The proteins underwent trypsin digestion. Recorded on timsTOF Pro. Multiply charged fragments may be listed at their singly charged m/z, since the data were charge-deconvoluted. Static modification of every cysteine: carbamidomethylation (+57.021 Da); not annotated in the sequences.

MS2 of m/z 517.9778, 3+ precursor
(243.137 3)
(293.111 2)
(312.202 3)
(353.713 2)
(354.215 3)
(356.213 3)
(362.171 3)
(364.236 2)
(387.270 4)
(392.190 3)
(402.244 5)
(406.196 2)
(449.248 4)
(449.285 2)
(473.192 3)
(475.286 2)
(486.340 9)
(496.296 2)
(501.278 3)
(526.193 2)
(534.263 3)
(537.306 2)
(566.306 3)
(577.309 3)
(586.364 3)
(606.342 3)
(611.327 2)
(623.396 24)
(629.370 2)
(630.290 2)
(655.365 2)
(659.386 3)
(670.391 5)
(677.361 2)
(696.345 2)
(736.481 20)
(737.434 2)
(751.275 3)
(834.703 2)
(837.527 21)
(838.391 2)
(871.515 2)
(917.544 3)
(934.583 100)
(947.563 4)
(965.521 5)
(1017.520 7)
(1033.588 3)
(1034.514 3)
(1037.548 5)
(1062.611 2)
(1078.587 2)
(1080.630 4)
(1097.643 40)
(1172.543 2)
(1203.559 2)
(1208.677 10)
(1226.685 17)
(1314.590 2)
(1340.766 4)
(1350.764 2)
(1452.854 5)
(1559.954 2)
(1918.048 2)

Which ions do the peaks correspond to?
internal EY: 293.111
y5^2: 312.202
internal YPT: 362.171
y3: 387.270
internal IEY: 406.196
internal PTLH: 449.248
internal LHVV: 449.285
y4: 486.340
y5: 623.396
y11^2: 670.391
y6: 736.481
y7: 837.527
y8: 934.583
y9: 1097.643
y10-H2O: 1208.677
y10: 1226.685
y12: 1452.854

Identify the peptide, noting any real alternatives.
  VIIEYPTLHVVLR, probability 99%

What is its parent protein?
Box C/D snoRNA protein 1 (Znhit6, Q3UFB2), residues 425 to 437.